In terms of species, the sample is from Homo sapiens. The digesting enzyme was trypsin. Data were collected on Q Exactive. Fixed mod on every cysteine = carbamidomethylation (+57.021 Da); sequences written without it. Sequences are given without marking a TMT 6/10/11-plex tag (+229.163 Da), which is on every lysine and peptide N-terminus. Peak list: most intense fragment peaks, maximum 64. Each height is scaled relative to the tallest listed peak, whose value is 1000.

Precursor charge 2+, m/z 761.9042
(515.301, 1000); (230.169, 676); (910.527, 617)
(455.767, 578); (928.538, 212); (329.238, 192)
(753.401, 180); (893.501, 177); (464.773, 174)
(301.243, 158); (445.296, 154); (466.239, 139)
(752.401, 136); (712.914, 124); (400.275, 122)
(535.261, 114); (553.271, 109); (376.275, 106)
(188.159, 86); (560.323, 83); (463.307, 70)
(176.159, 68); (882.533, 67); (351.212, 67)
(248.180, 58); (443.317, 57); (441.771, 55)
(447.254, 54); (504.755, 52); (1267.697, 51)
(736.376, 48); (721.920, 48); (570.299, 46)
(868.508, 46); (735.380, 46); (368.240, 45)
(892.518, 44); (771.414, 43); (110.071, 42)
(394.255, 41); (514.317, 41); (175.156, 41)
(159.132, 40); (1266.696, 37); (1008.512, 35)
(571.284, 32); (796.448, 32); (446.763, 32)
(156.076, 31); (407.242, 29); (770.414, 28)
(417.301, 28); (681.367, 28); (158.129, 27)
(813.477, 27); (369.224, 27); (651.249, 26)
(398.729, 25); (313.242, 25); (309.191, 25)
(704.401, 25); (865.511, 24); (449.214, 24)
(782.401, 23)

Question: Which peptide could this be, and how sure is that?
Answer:
1. VADPPRDS(+79.97)K, probability 0.99

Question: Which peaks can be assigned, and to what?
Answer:
whole tag	230.169
a1	301.243
b1	329.238
int. PPR	351.212
y1	376.275
b2	400.275
y5-H3PO4 2+	407.242
y2-H3PO4	445.296
y6-H3PO4 2+	455.767
int. DPPR	466.239
y6 2+	504.755
b3	515.301
y3-H3PO4	560.323
precursor-H3PO4 2+	712.914
y5-H3PO4	813.477
b6	865.511
y6-H3PO4	910.527
y6	1008.512

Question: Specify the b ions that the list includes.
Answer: b1, b2, b3 and b6.

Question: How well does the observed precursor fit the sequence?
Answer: Calc. m/z 761.9052, error -1.3 ppm.

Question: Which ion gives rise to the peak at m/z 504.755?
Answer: For m/z 504.755, the assignment is y6 2+: the last 6 residues (PPRDSK), charge 2+.